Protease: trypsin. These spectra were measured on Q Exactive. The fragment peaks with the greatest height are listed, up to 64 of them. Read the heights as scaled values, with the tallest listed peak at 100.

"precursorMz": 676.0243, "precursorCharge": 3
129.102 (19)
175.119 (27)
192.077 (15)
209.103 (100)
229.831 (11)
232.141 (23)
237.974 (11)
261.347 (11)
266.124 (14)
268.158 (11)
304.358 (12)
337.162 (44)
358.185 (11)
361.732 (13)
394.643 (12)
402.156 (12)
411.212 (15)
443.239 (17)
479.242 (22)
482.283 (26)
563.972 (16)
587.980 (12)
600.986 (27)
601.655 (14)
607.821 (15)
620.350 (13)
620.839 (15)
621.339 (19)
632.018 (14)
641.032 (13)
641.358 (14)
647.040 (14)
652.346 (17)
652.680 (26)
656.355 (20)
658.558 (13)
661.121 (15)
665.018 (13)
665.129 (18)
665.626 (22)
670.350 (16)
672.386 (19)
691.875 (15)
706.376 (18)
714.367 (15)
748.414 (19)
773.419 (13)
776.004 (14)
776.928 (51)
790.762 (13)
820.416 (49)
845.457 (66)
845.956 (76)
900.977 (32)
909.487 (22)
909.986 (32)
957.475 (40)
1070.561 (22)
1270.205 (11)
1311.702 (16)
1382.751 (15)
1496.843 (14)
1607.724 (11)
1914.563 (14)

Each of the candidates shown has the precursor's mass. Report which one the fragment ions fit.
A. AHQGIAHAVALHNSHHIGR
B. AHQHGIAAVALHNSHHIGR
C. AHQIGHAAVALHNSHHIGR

B
Matched b and y ions: 17 for A, 22 for B and 19 for C.

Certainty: near certain
Matched peaks: 175.119 -> y1 +R | 232.141 -> y2 +G | 482.283 -> y4 +HI | 706.376 -> y6 +SH | 820.416 -> y7 +N | 957.475 -> y8 +H | 479.242 -> y8^2+ | 1070.561 -> y9 +L | 620.839 -> y11^2+ +VA | 1311.702 -> y12 +A | 656.355 -> y12^2+ | 1382.751 -> y13 +A | 691.875 -> y13^2+ | 748.414 -> y14^2+ +I | 776.928 -> y15^2+ +G | 845.457 -> y16^2+ +H | 563.972 -> y16^3+ | 909.487 -> y17^2+ +Q | 652.346 -> y18^3+ +H | 209.103 -> b2 +AH | 337.162 -> b3 +Q | 266.124 -> b5^2+ +HG | 358.185 -> b7^2+ +IA | 443.239 -> b9^2+ +AV | 900.977 -> y17-NH3^2+ | 670.350 -> parent-NH3^3+ | 621.339 -> y11^2+ isotope | 652.680 -> y18^3+ isotope | 845.956 -> y16^2+ isotope | 909.986 -> y17^2+ isotope